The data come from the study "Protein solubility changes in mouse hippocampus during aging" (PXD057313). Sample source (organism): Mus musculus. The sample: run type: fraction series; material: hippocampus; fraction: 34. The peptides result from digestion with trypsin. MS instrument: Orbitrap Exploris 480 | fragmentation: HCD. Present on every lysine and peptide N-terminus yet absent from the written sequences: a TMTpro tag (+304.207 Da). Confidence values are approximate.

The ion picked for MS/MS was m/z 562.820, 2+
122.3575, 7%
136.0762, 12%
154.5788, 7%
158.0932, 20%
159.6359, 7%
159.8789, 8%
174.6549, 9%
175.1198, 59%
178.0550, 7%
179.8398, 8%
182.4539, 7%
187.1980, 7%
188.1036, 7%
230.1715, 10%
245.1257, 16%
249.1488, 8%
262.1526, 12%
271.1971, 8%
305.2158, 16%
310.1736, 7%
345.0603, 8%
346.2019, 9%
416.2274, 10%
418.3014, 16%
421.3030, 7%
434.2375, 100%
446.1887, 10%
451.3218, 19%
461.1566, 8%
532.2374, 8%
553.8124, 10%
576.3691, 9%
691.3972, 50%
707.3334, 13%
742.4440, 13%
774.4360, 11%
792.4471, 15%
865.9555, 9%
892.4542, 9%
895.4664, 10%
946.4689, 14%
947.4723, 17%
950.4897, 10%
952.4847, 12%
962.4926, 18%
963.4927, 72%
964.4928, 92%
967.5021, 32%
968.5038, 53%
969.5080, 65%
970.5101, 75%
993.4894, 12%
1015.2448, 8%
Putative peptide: LSADTASR
Reliability: 0.99
Not ruled out: none
Molecular formula: C40[13C]7H82N12[15N]2O17
Theoretical neutral mass: 1123.6158 Da
Cleavages seen: 6 of 7
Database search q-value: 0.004
Protein match: Multiple epidermal growth factor-like domains protein 8 (Megf8, P60882)
Neutral mass: 1123.625 Da
Assigned peaks: [(158.0932, "y1-NH3"), (175.1198, "y1"), (245.1257, "y2-NH3"), (262.1526, "y2"), (305.2158, "tag ion"), (416.2274, "y4-H2O"), (418.3014, "b1"), (434.2375, "y4"), (532.2374, "y5-NH3"), (553.8124, "precursor-H2O^2"), (576.3691, "b3"), (691.3972, "b4"), (707.3334, "y7"), (774.4360, "b5-H2O"), (792.4471, "b5")]